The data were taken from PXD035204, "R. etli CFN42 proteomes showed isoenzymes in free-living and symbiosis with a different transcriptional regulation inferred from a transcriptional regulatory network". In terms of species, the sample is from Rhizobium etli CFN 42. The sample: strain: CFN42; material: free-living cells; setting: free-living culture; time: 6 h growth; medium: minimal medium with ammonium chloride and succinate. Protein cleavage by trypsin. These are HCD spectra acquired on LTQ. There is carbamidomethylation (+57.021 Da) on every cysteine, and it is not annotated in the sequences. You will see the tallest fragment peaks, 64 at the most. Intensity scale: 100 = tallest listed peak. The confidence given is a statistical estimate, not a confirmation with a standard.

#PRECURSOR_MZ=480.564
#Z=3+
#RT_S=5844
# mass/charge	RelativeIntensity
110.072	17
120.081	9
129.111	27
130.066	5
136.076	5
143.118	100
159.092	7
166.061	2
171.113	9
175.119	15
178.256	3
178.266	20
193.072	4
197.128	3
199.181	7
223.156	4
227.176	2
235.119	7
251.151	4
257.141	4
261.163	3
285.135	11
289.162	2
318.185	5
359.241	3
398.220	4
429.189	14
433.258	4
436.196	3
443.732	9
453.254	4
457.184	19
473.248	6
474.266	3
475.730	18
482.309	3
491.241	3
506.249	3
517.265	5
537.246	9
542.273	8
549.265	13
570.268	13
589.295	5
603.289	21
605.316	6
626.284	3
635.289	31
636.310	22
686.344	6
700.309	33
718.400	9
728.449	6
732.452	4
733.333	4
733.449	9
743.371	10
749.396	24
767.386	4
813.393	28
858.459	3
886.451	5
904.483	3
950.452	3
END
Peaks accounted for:
- y1, 175.119
- y2, 289.162
- y3, 436.196
- y4, 537.246
- y5, 700.309
- y6, 813.393
- y7, 950.452
- y7^2, 475.730
- y8^2, 549.265
- y10^2, 635.289
- b2, 171.113
- y4-CH4SO, 473.248
- y5-CH4SO, 636.310
- y6-CH4SO, 749.396
- y7-CH4SO, 886.451
- y7-CH4SO^2, 443.732
- y8-CH4SO^2, 517.265
- y10-CH4SO^2, 603.289
- y10-H2O^2, 626.284
- a2, 143.118
- internal-HL-CO, 223.156
- internal-HL, 251.151
- internal-FH-CO, 257.141
- internal-FH, 285.135
- internal-FHL, 398.220
- internal-GDFH, 457.184
- immonium H, 110.072
- immonium F, 120.081
- immonium Y, 136.076
Rank 1: GIGDFHLYTM[+15.9949]NR
Chance of being right: 99%
Modified residues: oxidation on M10; Molecular formula: C63H94N18O19S; Source protein: Methylenetetrahydrofolate reductase (metF, Q2K697); Residues: 264-275; Taxon: Rhizobium etli; Observed mass: 1438.670 Da; Residues the ladder does not order: G1-I2, G3-D4